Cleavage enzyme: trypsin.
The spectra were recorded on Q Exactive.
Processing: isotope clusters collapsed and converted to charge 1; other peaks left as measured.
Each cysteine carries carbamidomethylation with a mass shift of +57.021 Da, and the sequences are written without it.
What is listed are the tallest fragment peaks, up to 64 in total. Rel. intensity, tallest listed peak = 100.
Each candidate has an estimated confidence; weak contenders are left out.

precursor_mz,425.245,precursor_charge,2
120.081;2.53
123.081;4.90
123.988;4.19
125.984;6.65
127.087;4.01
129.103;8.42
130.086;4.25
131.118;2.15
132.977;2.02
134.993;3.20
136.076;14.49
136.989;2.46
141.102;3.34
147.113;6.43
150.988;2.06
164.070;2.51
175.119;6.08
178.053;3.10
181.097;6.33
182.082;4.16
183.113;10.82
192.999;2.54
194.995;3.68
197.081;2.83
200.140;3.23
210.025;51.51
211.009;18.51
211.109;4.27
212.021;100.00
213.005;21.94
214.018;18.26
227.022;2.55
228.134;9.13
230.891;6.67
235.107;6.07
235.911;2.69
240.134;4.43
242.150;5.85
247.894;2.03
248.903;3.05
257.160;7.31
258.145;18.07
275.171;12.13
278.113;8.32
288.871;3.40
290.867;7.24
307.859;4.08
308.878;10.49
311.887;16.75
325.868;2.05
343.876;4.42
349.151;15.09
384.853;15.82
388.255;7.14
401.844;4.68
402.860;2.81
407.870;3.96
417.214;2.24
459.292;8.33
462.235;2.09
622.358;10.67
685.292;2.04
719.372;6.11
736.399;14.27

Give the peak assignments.
129.10,y1-18
130.09,y1-17
136.08,immonium Y
147.11,y1
200.14,a2
211.11,b2-17
228.13,b2
257.16,y2-18
258.15,y2-17
275.17,y2
349.15,NYA internal
388.26,y3
459.29,y4
462.24,b4
622.36,y5
719.37,y6-17
736.40,y6

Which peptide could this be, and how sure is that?
INYAIQK [firm, 99%]

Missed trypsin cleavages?
No site was missed.